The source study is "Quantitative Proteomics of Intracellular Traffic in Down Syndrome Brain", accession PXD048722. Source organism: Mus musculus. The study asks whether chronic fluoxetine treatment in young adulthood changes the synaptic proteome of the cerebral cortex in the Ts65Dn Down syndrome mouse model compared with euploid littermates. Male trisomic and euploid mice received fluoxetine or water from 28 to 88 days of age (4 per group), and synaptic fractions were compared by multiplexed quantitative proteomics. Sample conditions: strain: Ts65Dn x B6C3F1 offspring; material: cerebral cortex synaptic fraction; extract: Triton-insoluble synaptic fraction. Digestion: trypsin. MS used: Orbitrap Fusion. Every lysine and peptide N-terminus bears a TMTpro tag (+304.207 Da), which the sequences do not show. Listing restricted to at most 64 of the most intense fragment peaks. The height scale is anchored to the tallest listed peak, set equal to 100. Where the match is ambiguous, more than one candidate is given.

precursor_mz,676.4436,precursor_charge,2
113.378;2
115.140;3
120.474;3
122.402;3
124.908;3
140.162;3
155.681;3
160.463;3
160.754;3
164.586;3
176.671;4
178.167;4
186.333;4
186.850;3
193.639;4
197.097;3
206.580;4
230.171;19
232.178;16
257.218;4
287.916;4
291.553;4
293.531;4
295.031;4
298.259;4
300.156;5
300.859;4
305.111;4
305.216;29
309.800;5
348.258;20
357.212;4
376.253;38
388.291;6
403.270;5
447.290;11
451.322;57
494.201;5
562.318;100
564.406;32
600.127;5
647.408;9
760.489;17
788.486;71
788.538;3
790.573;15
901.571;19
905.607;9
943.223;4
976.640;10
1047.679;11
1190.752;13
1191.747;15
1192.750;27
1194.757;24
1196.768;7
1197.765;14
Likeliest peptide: AADLLLK, strong, 90%
PTMs: only the fixed ones; Molecular formula: C50[13C]14H112N10[15N]4O16; Theoretical neutral mass: 1350.8732 Da; Mass error: -0.4 ppm; Backbone bonds with an ion: 5 of 6; From protein: Methylmalonic aciduria type A homolog, mitochondrial (Mmaa, Q8C7H1); Protein's organism: Mus musculus
Ions assigned:
113.378;2 [?]
115.140;3 [?]
120.474;3 [?]
122.402;3 [?]
124.908;3 [?]
140.162;3 [?]
155.681;3 [?]
160.463;3 [?]
160.754;3 [?]
164.586;3 [?]
176.671;4 [?]
178.167;4 [?]
186.333;4 [?]
186.850;3 [?]
193.639;4 [?]
197.097;3 [?]
206.580;4 [?]
230.171;19 [?]
232.178;16 [?]
257.218;4 [?]
287.916;4 [?]
291.553;4 [?]
293.531;4 [?]
295.031;4 [?]
298.259;4 [?]
300.156;5 [int. ADL]
300.859;4 [?]
305.111;4 [?]
305.216;29 [whole tag]
309.800;5 [?]
348.258;20 [a1]
357.212;4 [?]
376.253;38 [b1]
388.291;6 [?]
403.270;5 [?]
447.290;11 [b2]
451.322;57 [y1]
494.201;5 [?]
562.318;100 [b3]
564.406;32 [y2]
600.127;5 [?]
647.408;9 [?]
760.489;17 [a5]
788.486;71 [b5]
788.538;3 [?]
790.573;15 [y4]
901.571;19 [b6]
905.607;9 [y5]
943.223;4 [?]
976.640;10 [y6]
1047.679;11 [?]
1190.752;13 [?]
1191.747;15 [?]
1192.750;27 [?]
1194.757;24 [?]
1196.768;7 [?]
1197.765;14 [?]